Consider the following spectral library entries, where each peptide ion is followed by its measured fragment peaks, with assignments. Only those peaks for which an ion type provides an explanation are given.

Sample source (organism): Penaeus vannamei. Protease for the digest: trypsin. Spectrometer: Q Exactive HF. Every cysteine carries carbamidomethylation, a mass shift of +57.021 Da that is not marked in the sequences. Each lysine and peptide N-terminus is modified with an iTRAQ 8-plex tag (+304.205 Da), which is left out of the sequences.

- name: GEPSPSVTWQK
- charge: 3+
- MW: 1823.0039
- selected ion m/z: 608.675
|mass/charge|int|Annotation|
|:-:|:-:|:-:|
|159.092|541|W immonium|
|451.316|999|y1|
|491.274|163|b2|
|562.352|108|y2-NH3|
|579.380|116|y2|
|610.345|89|y8-NH3++|
|657.352|52|b4-H2O|
|675.366|102|b4|
|765.456|62|y3|
|841.439|76|b6-H2O|
ID confidence: firm, 99%